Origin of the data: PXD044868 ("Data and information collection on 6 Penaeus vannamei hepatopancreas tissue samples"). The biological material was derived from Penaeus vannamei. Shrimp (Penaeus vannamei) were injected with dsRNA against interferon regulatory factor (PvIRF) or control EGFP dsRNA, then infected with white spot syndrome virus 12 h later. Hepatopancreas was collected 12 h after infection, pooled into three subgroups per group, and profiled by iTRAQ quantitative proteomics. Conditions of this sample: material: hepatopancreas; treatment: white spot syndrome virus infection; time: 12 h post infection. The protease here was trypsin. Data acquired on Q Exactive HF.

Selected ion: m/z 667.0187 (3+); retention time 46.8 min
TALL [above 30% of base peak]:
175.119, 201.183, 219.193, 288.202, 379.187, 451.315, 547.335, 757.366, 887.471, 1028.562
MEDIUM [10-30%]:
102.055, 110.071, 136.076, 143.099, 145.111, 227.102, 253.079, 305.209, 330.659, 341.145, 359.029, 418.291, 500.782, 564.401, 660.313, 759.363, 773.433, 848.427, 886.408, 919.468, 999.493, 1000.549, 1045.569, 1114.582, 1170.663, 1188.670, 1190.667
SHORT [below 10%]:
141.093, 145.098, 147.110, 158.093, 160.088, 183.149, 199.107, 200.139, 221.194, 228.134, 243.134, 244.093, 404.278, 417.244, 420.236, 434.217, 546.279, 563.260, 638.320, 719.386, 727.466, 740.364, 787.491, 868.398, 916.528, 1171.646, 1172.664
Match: [iTRAQ8plex]-LEPENILEPPEVC[Carbamidomethyl]R (secure)
Precursor error: -2.8 ppm
Bonds covered: 11 of 13
Neutral mass: 1998.034 Da
Cleavage: one end was not made by the enzyme
Matched peaks:
- 102.06: imm(E)
- 158.09: y1-17
- 175.12: y1
- 199.11: internal EP-28
- 200.14: internal NI-28
- 227.10: internal EP
- 228.13: internal NI
- 243.13: internal LE
- 244.09: internal EN
- 330.66: y5(2+)
- 341.15: internal PEN
- 379.19: y6(2+)
- 418.29: b1
- 434.22: y3
- 547.34: b2
- 563.26: y4
- 660.31: y5
- 757.37: y6
- 773.43: b4
- 868.40: y7-18
- 886.41: y7
- 887.47: b5
- 999.49: y8
- 1000.55: b6